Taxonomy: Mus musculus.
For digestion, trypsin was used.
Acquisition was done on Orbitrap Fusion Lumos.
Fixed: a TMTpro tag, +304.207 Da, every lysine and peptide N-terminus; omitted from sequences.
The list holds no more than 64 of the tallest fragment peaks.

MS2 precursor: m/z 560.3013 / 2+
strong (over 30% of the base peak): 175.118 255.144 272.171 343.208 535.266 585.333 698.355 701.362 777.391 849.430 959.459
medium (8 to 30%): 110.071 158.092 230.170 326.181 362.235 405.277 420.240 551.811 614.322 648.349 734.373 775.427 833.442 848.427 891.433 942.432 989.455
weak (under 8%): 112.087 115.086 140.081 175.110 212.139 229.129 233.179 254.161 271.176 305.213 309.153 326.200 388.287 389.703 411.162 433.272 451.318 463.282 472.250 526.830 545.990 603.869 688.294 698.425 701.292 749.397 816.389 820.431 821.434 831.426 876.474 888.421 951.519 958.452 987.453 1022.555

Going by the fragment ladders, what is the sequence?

The precursor ion at m/z 560.3013 carries charge 2+, so its neutral mass is 1118.588 Da.

In the y series, reading runs from the C-terminus and begins at water plus a proton (19.018):
y1 175.118: +156.100 = R
y2 272.171: +97.053 = P
y3 343.208: +71.037 = A
y4 472.250: +129.042 = E
y5 585.333: +113.083 = L/I
The whole peptide (MH+) lies 534.26 above the last y ion, matching a gap consistent with D + D, after taking off the terminal +304.21

The b series is read from the N-terminus and starts from a proton (1.007):
b1 420.240: +419.233 = D with the terminal +304.21
b2 535.266: +115.026 = D
b3 648.349: +113.083 = L/I
b4 777.391: +129.042 = E
b5 848.427: +71.036 = A
Whole peptide (MH+, less water) minus the last b ion: 253.16 = a gap that may be P + R (this step gives no order)

Sequence matched: DDLEAPR (theoretical mass 1118.589 Da). The masses do not tell L from I, so that choice is not read from the ladders.

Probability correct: 99%
Peak labels: 112.087 = immonium R-NH3, 158.092 = y_1-NH3, 175.118 = y_1, 254.161 = y_2-H2O, 255.144 = y_2-NH3, 272.171 = y_2, 305.213 = tag ion, 326.181 = y_3-NH3, 343.208 = y_3, 420.240 = b_1, 472.250 = y_4, 535.266 = b_2, 585.333 = y_5, 648.349 = b_3, 749.397 = a_4, 777.391 = b_4, 820.431 = a_5, 848.427 = b_5